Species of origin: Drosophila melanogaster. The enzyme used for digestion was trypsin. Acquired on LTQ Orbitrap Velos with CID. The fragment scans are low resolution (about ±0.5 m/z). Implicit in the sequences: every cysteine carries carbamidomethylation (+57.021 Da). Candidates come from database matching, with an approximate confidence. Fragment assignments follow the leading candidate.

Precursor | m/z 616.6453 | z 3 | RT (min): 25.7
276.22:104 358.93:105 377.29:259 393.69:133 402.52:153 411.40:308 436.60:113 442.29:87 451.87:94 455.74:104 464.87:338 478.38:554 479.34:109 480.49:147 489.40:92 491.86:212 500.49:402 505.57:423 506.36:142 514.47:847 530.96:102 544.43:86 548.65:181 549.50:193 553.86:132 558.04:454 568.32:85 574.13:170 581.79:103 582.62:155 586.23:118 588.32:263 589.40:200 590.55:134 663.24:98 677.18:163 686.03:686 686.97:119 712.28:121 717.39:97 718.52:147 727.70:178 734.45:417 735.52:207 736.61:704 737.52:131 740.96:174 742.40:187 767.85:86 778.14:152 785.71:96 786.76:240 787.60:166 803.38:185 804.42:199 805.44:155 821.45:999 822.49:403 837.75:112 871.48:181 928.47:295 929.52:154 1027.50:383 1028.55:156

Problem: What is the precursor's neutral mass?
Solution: Computed: 1846.914 Da. Method: (m/z − 1.00728) × 3.

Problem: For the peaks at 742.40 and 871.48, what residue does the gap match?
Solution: The step is 129.08; glutamate (E) has residue mass 129.04 and matches it.

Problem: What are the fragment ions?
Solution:
821.45,y7
514.47,b9++
736.61,b13++
686.03,b12++
478.38,y4
558.04,b10++
734.45,y6
822.49,y7 isotope
1027.50,b9
464.87,b8++
411.40,y7++
928.47,b8
588.32,y5-H2O
377.29,y3
735.52,y6 isotope
804.42,y7-NH3
742.40,b6
871.48,b7
1028.55,b9 isotope
929.52,b8 isotope
553.86,y10++
837.75,b15++ or y15-H2O++
479.34,y4 isotope
276.22,y2
489.40,y9++

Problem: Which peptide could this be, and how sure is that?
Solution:
1) RQLSEQEGVSQQTTTR - 99%

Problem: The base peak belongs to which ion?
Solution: Identity of m/z 821.45: y7 - the last 7 residues (SQQTTTR), charge 1+.